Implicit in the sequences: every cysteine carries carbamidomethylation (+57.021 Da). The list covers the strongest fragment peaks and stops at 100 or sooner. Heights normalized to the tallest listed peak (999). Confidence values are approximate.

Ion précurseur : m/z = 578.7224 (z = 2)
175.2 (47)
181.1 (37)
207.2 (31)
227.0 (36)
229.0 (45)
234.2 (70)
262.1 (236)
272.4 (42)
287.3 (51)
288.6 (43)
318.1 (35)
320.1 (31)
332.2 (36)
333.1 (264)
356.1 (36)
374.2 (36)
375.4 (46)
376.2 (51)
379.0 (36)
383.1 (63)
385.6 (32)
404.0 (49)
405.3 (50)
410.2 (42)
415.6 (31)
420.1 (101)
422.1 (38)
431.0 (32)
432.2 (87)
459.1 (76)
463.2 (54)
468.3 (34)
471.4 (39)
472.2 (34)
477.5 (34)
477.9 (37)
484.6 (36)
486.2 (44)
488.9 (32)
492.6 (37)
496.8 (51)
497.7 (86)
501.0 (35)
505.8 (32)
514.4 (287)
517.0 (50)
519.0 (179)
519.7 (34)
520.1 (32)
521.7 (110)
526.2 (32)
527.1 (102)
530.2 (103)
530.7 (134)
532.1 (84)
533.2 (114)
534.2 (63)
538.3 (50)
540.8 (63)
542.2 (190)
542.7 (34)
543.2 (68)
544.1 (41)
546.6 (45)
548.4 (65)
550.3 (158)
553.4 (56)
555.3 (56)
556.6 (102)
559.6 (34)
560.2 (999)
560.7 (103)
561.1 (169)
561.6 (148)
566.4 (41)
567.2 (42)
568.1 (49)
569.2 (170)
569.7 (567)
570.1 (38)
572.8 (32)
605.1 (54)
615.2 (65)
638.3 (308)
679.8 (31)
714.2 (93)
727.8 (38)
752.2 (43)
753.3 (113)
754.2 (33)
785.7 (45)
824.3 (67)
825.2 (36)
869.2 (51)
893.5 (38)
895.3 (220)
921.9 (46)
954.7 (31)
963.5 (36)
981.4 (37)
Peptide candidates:
1. TCAADPM[Oxidation]CSK (0.98)
Error: -4.9 ppm
Backbone bonds with an ion: 4 of 9
Protein's organism: Prymnesium parvum
Precursor neutral mass: 1155.430 Da
Order not fixed by the main ion series: T1-C2, P6-K10
Assigned peaks:
262.1,b2
333.1,b3
569.7,parent-H2O^2
638.3,y5
753.3,y6
754.2,y6 13C
824.3,y7
825.2,y7 13C
895.3,y8

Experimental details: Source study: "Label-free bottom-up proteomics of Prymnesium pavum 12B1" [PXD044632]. Origin (species): Prymnesium parvum. The sample: strain: 12B1; material: lyophilized cell pellet; extract: tryptic peptides (urea/SDS lysate). Enzyme used for proteolysis: trypsin. Which instrument and fragmentation? Orbitrap Fusion and CID. MS2 resolution: low (0.5 m/z tolerance).